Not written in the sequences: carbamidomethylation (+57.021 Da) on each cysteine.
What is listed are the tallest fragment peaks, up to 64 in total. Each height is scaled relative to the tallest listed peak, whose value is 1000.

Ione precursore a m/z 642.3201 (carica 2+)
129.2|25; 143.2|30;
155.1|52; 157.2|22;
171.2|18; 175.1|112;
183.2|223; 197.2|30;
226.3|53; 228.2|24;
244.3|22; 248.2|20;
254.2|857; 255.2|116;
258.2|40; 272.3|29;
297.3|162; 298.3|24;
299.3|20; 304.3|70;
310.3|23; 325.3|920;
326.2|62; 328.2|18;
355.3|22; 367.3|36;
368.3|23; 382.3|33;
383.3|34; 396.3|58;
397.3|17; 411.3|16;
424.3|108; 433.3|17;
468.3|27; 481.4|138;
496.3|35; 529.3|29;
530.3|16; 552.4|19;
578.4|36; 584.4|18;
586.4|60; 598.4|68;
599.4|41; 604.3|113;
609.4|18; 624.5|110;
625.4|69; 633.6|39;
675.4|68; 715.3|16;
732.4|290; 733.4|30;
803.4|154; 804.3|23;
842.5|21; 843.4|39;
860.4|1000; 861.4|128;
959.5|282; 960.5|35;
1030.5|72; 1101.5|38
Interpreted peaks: 860.4 y9; 325.3 b4; 254.2 b3; 732.4 y7; 959.5 y10; 183.2 b2; 297.3 a4; 803.4 y8; 481.4 b6; 861.4 y9 M+1; 604.3 y5; 175.1 y1; 424.3 b5; 1030.5 y11; 304.3 y2; 675.4 y6; 396.3 a5; 226.3 a3; 155.1 a2; 843.4 y9-NH3; 1101.5 y12; 960.5 y10 M+1; 733.4 y7 M+1; 529.3 y4-H2O; 804.3 y8 M+1; 157.2 y1-H2O; 842.5 y9-H2O; 552.4 b7; 609.4 b8; 433.3 y3; 715.3 y7-NH3
Match: [Delta:H(2)C(2)]-VGAAVGAGAGNEER
Chance of being right: 90%
Modified residues: an acetaldehyde adduct on the N-terminus
Share of listed intensity explained: 81%
Observed mass: 1282.626 Da

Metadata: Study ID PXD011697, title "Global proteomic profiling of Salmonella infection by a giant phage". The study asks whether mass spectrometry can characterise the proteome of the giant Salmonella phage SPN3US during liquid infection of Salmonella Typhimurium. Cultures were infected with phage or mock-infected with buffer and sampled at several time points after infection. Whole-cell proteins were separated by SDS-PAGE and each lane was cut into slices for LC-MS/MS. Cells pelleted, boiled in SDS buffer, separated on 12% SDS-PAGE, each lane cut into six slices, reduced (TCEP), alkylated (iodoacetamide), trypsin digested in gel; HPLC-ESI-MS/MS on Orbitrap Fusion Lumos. Recorded for this sample: organism: Salmonella enterica serovar Typhimurium; material: cells; medium: M9CA medium with glucose. enzyme=trypsin. Measured on Orbitrap Fusion Lumos. Fragment masses are of low resolution, good to about 0.5 m/z.